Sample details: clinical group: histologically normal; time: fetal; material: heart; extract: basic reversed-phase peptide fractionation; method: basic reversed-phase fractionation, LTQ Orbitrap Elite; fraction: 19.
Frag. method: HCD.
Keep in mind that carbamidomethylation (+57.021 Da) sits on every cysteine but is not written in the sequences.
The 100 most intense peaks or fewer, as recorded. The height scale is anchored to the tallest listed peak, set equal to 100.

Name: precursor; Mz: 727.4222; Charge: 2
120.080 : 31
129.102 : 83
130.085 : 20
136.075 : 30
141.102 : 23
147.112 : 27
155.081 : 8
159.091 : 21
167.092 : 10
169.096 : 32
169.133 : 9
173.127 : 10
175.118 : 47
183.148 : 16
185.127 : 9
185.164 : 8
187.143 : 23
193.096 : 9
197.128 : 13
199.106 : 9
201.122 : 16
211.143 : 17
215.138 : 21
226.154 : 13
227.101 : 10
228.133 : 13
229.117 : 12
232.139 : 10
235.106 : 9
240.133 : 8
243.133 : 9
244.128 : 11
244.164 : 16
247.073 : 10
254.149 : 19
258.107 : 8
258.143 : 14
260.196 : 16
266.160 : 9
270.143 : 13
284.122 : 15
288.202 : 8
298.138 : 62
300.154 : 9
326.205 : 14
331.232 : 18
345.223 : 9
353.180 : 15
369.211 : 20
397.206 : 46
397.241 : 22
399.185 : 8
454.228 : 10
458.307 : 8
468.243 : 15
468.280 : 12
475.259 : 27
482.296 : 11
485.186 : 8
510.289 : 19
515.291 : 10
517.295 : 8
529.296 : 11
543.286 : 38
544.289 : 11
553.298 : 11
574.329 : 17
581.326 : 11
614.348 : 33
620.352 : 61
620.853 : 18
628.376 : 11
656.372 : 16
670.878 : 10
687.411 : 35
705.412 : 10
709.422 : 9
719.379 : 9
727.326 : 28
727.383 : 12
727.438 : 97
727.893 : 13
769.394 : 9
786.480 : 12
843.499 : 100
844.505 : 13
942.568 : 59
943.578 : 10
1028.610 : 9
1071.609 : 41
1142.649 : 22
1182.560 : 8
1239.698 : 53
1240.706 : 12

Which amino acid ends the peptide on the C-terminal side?
Arginine, written R.

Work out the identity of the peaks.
{"175.118": "y1", "475.259": "y4", "574.329": "y5", "687.411": "y6", "786.480": "y7", "843.499": "y8", "942.568": "y9", "1071.609": "y10", "1142.649": "y11", "1239.698": "y12", "620.352": "y12++", "670.878": "y13++", "215.138": "b2", "197.128": "b2-H2O", "187.143": "a2", "270.143": "int. TPA", "298.138": "int. PAE", "300.154": "int. AEV", "397.206": "int. PAEV", "399.185": "int. TPAE", "454.228": "int. PAEVG", "553.298": "int. PAEVGV", "620.853": "y12++ M+1", "844.505": "y8 M+1", "943.578": "y9 M+1", "1240.706": "y12 M+1"}

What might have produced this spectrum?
{"ITPAEVGVLVGKDR": "very strong"}

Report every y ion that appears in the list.
y1, y4, y5, y6, y7, y8, y9, y10, y11, y12 and y13.

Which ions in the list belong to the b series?
b2.

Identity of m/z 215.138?
m/z 215.138 is b2: the first 2 residues (IT), charge 1+.

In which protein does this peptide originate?
Profilin-1 (PFN1, P07737), residues 43 to 56.